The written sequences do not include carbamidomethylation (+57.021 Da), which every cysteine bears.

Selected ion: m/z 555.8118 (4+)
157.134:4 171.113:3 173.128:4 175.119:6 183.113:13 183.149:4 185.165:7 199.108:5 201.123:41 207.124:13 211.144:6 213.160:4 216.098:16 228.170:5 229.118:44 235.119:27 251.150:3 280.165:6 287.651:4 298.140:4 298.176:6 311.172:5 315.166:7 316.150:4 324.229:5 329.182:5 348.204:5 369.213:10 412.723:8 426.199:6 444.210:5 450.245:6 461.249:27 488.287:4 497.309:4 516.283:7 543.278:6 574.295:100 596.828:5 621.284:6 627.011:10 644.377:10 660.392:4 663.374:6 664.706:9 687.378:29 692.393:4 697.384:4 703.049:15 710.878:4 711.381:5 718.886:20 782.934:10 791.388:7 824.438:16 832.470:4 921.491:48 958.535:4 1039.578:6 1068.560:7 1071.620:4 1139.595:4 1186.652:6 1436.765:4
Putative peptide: IDLSQVKPTVAFPHLPSNTR (very strong)
Mass error: +5.3 ppm
Share of listed intensity explained: 80%
Bond coverage: 13 of 19
Source protein: 3-isopropylmalate dehydratase large subunit (leuC, A3DHI4)
Location: 263-282
Order taken from the database: S4-Q5, P8-V10, P16-T19
Assignments: [(574.295, "y5"), (921.491, "y8"), (229.118, "b2"), (201.123, "a2"), (687.378, "y6"), (235.119, "internal PH"), (461.249, "y8++"), (718.886, "y13++"), (216.098, "internal SQ"), (824.438, "y7"), (703.049, "y19+++"), (207.124, "internal PH-CO"), (369.213, "internal PTVA"), (782.934, "y14++"), (627.011, "y17+++"), (664.706, "y18+++"), (412.723, "y7++"), (315.166, "internal SQV"), (1068.560, "y9"), (516.283, "internal PTVAF"), (298.176, "internal PTV"), (175.119, "y1"), (280.165, "internal PTV-H2O"), (211.144, "internal LP"), (311.172, "internal LSQ-H2O"), (348.204, "internal PHL"), (329.182, "internal LSQ"), (199.108, "internal PT"), (444.210, "internal DLSQ"), (228.170, "internal VK"), (316.150, "internal DLS"), (1139.595, "y10"), (287.651, "y5++"), (183.149, "internal LP-CO"), (1436.765, "y13"), (832.470, "y15++"), (298.140, "internal DLS-H2O"), (251.150, "internal HL"), (171.113, "internal VA")]

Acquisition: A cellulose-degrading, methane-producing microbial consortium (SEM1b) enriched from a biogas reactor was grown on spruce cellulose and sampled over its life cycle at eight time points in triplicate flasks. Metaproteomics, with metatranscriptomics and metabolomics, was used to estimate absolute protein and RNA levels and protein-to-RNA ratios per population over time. Recorded for this sample: organism: SEM1b microbial consortium (Ruminiclostridium thermocellum, Coprothermobacter proteolyticus, Methanothermobacter thermautotrophicus and others); material: cells from culture; medium: spruce cellulose medium; time: 38 h. Digestion of the proteins employed trypsin. Peptides were fragmented with HCD and the spectra were recorded on Q Exactive.